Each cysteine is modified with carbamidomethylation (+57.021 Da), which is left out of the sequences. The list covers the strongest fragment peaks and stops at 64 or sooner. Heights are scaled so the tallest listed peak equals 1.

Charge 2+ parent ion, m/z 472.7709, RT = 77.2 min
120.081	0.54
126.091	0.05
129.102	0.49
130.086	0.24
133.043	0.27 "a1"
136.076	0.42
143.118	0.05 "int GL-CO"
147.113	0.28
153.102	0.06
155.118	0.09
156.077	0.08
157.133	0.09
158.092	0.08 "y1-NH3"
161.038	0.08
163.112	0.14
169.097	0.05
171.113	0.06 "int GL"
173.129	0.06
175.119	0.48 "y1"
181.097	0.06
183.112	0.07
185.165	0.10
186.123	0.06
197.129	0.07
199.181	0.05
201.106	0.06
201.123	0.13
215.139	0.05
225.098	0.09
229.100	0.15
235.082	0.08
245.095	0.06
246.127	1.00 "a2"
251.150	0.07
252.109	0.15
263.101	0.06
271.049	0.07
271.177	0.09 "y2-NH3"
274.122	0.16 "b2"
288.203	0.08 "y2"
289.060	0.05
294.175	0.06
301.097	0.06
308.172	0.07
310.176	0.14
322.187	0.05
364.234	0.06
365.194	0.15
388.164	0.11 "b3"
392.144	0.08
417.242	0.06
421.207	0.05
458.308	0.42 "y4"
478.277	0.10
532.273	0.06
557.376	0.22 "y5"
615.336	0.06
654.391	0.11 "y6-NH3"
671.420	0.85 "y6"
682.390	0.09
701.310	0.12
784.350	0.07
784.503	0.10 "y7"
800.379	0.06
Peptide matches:
- CLNVGLIR (almost certain)
Theoretical neutral mass: 943.5273 Da | Precursor mass error: -0.1 ppm | Backbone bonds with an ion: 6 of 7 | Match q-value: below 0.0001 | From protein: Interleukin-1 receptor-associated kinase 4 (IRAK4, Q9NWZ3) | Position in protein: 13-20 | Organism: Homo sapiens | Order not shown by the fragments: G5-L6
Probably co-isolated: NHLLHVFDEYK (3+, m/z 472.24): y1 147.113, b2 252.109, y2 310.176, b3 365.194, b4 478.277, b5 615.336, y5 701.310, y6 800.379

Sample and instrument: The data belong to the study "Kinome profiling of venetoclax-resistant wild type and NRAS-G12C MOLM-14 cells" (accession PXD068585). The sample was prepared from Homo sapiens. The sample: strain: MOLM-14; material: cells; genotype: NRAS G12C; extract: multiplexed kinase inhibitor bead enrichment. Protein cleavage by trypsin. Fragmentation: HCD; instrument: Q Exactive HF.